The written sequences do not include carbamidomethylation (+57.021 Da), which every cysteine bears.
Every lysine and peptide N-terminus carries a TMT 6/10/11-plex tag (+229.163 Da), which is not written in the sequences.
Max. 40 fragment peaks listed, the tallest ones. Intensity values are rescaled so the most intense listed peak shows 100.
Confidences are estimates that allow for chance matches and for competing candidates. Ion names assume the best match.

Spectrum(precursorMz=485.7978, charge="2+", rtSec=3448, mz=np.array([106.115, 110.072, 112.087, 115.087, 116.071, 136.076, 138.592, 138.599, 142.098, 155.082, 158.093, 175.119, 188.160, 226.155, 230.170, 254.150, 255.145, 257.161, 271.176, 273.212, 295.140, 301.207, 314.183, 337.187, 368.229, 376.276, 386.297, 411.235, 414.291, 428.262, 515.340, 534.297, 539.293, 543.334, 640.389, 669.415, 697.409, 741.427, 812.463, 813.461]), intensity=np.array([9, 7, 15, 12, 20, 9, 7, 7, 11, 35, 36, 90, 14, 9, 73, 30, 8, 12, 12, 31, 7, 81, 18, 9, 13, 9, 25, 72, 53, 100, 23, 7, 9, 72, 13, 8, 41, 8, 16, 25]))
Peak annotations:
- y1 +R, 175.119
- y4 +PGV, 428.262
- b1 +A, 301.207
- b2 +I, 414.291
- b3 +E, 543.334
- b4 +P, 640.389
- b5 +G, 697.409
- y1-NH3, 158.093
- y2-NH3, 257.161
- y3-NH3, 314.183
- y4-NH3, 411.235
- y5-H2O, 539.293
- a1, 273.212
- a2, 386.297
- a3, 515.340
- a5, 669.415
- internal PG, 155.082
- internal PGV, 254.150
- imm R-NH3, 112.087
- cleaved tag, 230.170
Sequence: AIEPGVR
Est. probability: 0.99
Mods: only the fixed ones
Explained intensity: 79%
Backbone bonds with an ion: 6 of 6
Precursor neutral mass: 969.581 Da
Order not shown by the fragments: none

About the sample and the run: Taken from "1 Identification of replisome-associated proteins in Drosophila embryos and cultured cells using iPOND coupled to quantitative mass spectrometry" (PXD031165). Organism of origin: Drosophila melanogaster. Sample details: material: whole embryos; time: 3-5 h after egg laying (post-MZT); extract: iPOND streptavidin pull-down of EdU-labelled nascent chromatin; multiplexed conditions: EdU pulse and thymidine chase replicates. Enzyme used for proteolysis: trypsin. Note that fragmentation was by HCD.